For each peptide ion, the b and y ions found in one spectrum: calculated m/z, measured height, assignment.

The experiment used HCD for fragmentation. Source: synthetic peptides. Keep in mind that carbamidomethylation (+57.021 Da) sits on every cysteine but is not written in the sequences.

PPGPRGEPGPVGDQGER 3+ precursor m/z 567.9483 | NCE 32
175.119	21% <y1>
252.134	4% <b3>
346.180	9% <b7++>
423.217	15% <b9++>
429.209	15% <y8++>
471.743	7% <b10++>
489.242	25% <y4>
506.246	7% <y10++>
604.269	8% <y5>
607.302	8% <b13++>
661.290	33% <y6>
691.352	13% <b7>
725.855	6% <y14++>
754.366	23% <y15++>
760.358	18% <y7>
802.892	100% <y16++>
845.426	18% <b9>
857.411	13% <y8>
1011.485	9% <y10>

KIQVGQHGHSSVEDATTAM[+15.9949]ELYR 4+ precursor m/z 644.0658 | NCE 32
175.119	25% <y1>
242.186	5% <b2>
338.182	27% <y2>
364.176	12% <y5++>
370.245	4% <b3>
399.694	15% <y6++>
420.227	3% <b12+++>
450.218	7% <y7++>
451.266	30% <y3>
463.241	9% <b13+++>
469.313	3% <b4>
493.270	8% <b9++>
500.742	4% <y8++>
501.583	54% <b14+++>
525.262	7% <b15+++>
536.786	6% <b10++>
558.945	6% <b16+++>
580.302	69% <b11++>
580.309	69% <y4>
629.836	20% <b12++>
654.393	4% <b6>
694.357	22% <b13++>
727.344	64% <y5>
751.346	3% <y13++>
751.871	100% <b14++>
787.390	54% <b15++>
791.452	6% <b7>
798.381	57% <y6>
800.381	7% <b22+++>
837.913	13% <b16++>
848.474	5% <b8>
888.437	3% <b17++>
899.429	44% <y7>
985.533	4% <b9>
1000.477	13% <y8>

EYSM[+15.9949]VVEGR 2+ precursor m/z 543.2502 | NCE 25
175.119	2% <y1>
232.140	37% <y2>
280.164	1% <y5++>
293.113	14% <b2>
353.681	12% <y6++>
361.183	71% <y3>
380.145	3% <b3>
397.197	42% <y7++>
460.251	100% <y4>
478.729	9% <y8++>
527.181	4% <b4>
559.320	66% <y5>
626.249	5% <b5>
706.355	17% <y6>
725.317	2% <b6>
793.387	55% <y7>
854.360	1% <b7>
956.451	1% <y8>

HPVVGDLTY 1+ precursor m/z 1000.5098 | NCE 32
235.119	100% <b2>
283.129	9% <y2>
334.187	43% <b3>
433.256	34% <b4>
490.277	11% <b5>
605.304	21% <b6>
667.330	7% <y6>
718.388	18% <b7>
766.398	3% <y7>
819.436	21% <b8>
863.451	27% <y8>

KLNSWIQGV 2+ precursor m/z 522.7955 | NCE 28
118.086	43% <y1>
175.108	100% <y2>
242.186	5% <b2>
303.166	31% <y3>
315.174	14% <b5++>
356.229	11% <b3>
371.716	7% <b6++>
416.250	8% <y4>
443.261	5% <b4>
464.256	9% <b8++>
602.330	6% <y5>
629.341	65% <b5>
742.425	93% <b6>
870.483	62% <b7>
927.505	33% <b8>

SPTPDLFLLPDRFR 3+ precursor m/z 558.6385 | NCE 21
185.092	11% <b2>
239.648	2% <y3++>
286.140	10% <b3>
345.688	1% <y5++>
402.230	1% <y6++>
458.772	1% <y7++>
478.288	1% <y3>
498.219	1% <b5>
532.306	3% <y8++>
588.848	5% <y9++>
646.362	5% <y10++>
690.368	1% <y5>
694.888	100% <y11++>
745.412	39% <y12++>
750.398	1% <b13++>
793.938	3% <y13++>
871.456	1% <b8>

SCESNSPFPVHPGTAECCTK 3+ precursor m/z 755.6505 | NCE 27
147.113	3% <y1>
248.070	47% <b2>
377.113	22% <b3>
464.145	8% <b4>
512.215	9% <y9++>
578.188	3% <b5>
580.745	12% <y10++>
665.220	13% <b6>
678.805	65% <y12++>
752.340	14% <y13++>
800.866	100% <y14++>
844.382	42% <y15++>
901.403	32% <y16++>
909.341	3% <b8>
926.371	3% <y8>
944.919	57% <y17++>
1009.441	56% <y18++>
1023.423	37% <y9>
1160.482	8% <y10>
1356.604	6% <y12>

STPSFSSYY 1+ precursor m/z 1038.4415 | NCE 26
182.081	1% <y1>
189.087	1% <b2>
345.145	7% <y2>
373.172	4% <b4>
432.177	2% <y3>
519.209	4% <y4>
520.240	7% <b5>
607.272	7% <b6>
666.277	8% <y5>
694.304	6% <b7>
753.309	1% <y6>
850.362	100% <y7>
857.368	8% <b8>
951.409	1% <y8>

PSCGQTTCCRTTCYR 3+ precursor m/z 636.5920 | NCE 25
185.092	14% <b2>
599.261	8% <y4>
631.250	11% <b6>
639.263	4% <y9++>
689.787	15% <y10++>
753.816	11% <y11++>
782.327	39% <y12++>
862.342	62% <y13++>
905.858	100% <y14++>

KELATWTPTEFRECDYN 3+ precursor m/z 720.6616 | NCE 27
133.061	100% <y1>
258.145	2% <b2>
296.124	18% <y2>
365.200	4% <b6++>
371.229	5% <b3>
411.151	2% <y3>
415.724	6% <b7++>
442.266	10% <b4>
464.250	1% <b8++>
514.774	2% <b9++>
543.314	16% <b5>
571.182	2% <y4>
579.295	1% <b10++>
665.772	39% <y10++>
700.224	1% <y5>
716.296	4% <y11++>
729.393	26% <b6>
730.880	9% <b12++>
795.402	7% <b13++>
830.441	42% <b7>
856.325	6% <y6>
875.417	8% <b14++>
932.930	67% <b15++>
1003.394	12% <y7>
1014.462	42% <b16++>
1028.541	2% <b9>
1132.436	6% <y8>
1157.584	2% <b10>
1233.484	4% <y9>
1330.537	9% <y10>

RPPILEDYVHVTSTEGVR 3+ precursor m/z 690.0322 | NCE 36
175.119	15% <y1>
254.161	5% <b2>
289.195	1% <b5++>
331.209	18% <y3>
353.716	1% <b6++>
411.229	3% <b7++>
460.251	3% <y4>
464.298	6% <b4>
492.761	3% <b8++>
493.257	21% <y9++>
542.295	1% <b9++>
542.791	2% <y10++>
561.299	5% <y5>
577.382	5% <b5>
610.825	17% <b10++>
624.323	1% <y11++>
648.331	19% <y6>
660.359	3% <b11++>
710.883	3% <b12++>
746.357	1% <y13++>
749.379	100% <y7>
754.399	1% <b13++>
802.899	1% <y14++>
821.452	71% <b7>
848.447	63% <y8>
859.441	1% <y15++>
869.444	1% <b15++>
897.955	1% <b16++>
907.968	1% <y16++>
956.494	7% <y17++>
984.515	37% <b8>
985.506	49% <y9>
1083.583	58% <b9>
1084.575	35% <y10>
1220.642	2% <b10>
1247.638	1% <y11>
1362.665	1% <y12>
1491.707	1% <y13>
1814.928	1% <y16>

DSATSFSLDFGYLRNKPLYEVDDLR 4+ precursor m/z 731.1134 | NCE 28
175.119	8% <y1>
203.066	26% <b2>
274.103	13% <b3>
288.203	100% <y2>
375.151	15% <b4>
403.230	10% <y3>
518.257	5% <y4>
544.302	2% <y13+++>
560.288	13% <y9++>
617.325	11% <y5>
666.686	13% <y16+++>
681.357	2% <y11++>
705.029	12% <y17+++>
742.723	19% <y18+++>
746.368	14% <y6>
759.407	5% <y12++>
771.734	48% <y19+++>
815.949	5% <y13++>
820.757	54% <y20+++>
849.767	67% <y21+++>
883.450	39% <y22+++>
897.481	7% <y14++>
907.129	12% <y23+++>
909.431	16% <y7>
925.992	26% <y15++>
999.526	27% <y16++>
1022.515	5% <y8>
1057.039	37% <y17++>
1113.581	15% <y18++>
1119.568	27% <y9>
1157.097	24% <y19++>
1230.632	6% <y20++>
1274.148	3% <y21++>